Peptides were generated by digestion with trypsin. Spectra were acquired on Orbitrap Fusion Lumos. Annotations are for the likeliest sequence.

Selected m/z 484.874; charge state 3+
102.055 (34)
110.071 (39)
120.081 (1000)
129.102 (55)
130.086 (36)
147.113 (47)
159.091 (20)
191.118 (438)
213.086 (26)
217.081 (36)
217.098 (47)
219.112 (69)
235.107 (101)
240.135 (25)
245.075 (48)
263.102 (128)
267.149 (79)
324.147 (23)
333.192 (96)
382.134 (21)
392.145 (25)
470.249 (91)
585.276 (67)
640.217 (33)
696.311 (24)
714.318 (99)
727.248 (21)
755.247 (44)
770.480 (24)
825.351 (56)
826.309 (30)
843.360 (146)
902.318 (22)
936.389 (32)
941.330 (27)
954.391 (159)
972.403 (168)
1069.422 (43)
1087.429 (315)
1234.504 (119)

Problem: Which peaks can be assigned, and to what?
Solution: 147.113 = y1 | 333.192 = y2 | 470.249 = y3 | 585.276 = y4 | 714.318 = y5 | 843.360 = y6 | 972.403 = y7 | 1087.429 = y8 | 1234.504 = y9 | 219.112 = b2 | 129.102 = y1-H2O | 130.086 = y1-NH3 | 696.311 = y5-H2O | 825.351 = y6-H2O | 954.391 = y7-H2O | 1069.422 = y8-H2O | 191.118 = a2 | 217.081 = internal DE-CO | 235.107 = internal FD-CO | 245.075 = internal DE | 263.102 = internal FD | 324.147 = internal HW | 382.134 = internal EDH | 392.145 = internal FDE | 102.055 = Imm-E | 110.071 = Imm-H | 120.081 = Imm-F | 159.091 = Imm-W

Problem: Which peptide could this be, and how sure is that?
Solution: {"AFFDEEEDHWK": "99%"}

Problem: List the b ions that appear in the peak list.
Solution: b2.

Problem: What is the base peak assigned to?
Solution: The ion Imm-F accounts for m/z 120.081: the immonium ion of phenylalanine.

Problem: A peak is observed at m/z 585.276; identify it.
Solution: The peak at m/z 585.276 is assigned to y4, which represents the last 4 residues (DHWK), charge 1+.

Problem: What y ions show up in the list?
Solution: y1, y2, y3, y4, y5, y6, y7, y8 and y9.